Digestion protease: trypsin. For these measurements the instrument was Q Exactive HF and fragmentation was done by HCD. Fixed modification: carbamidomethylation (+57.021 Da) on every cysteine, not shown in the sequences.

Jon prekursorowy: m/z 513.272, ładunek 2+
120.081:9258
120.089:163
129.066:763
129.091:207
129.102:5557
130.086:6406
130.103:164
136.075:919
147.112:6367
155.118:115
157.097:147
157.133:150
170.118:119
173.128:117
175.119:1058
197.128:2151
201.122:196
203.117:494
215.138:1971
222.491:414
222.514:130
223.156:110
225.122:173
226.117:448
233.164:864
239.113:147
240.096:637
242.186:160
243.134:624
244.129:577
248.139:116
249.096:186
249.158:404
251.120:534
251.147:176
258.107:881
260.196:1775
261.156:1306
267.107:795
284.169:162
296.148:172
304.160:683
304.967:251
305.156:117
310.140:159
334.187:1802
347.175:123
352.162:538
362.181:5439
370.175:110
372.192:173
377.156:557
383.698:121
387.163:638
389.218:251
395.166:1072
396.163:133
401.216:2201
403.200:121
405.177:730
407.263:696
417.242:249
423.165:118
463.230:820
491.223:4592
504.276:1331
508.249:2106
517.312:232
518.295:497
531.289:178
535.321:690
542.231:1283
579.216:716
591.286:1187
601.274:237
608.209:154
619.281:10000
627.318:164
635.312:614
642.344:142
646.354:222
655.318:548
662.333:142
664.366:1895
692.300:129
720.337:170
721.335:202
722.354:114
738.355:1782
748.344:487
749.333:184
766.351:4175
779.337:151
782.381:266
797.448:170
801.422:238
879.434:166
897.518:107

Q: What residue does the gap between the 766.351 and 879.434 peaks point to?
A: Taking the difference yields 113.083, in agreement with leucine or isoleucine (L/I), residue mass 113.084.

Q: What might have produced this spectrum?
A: (-17.03)-QIHEQFIK (confidence 99%)

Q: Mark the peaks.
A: 120.081 (imm. F), 129.102 (y1-H2O), 130.086 (y1-NH3), 130.103 (y1-H2O+i), 147.112 (y1), 197.128 (a2), 223.156 (int. IH-CO), 225.122 (b2), 239.113 (int. HE-CO), 240.096 (int. EQ-H2O), 242.186 (y2-H2O), 249.096 (int. HE-H2O), 251.147 (int. IH), 258.107 (int. EQ), 260.196 (y2), 267.107 (int. HE), 310.140 (b5²⁺), 334.187 (a3), 362.181 (b3), 377.156 (int. HEQ-H2O), 387.163 (int. EQF-H2O), 389.218 (int. QFI), 395.166 (int. HEQ), 401.216 (y6²⁺), 405.177 (int. EQF), 407.263 (y3), 463.230 (a4), 491.223 (b4), 508.249 (int. IHEQ), 517.312 (y4-H2O), 518.295 (y4-NH3), 535.321 (y4), 542.231 (int. HEQF), 591.286 (a5), 601.274 (b5-H2O), 619.281 (b5), 646.354 (y5-H2O), 664.366 (y5), 738.355 (a6), 748.344 (b6-H2O), 766.351 (b6), 801.422 (y6), 879.434 (b7)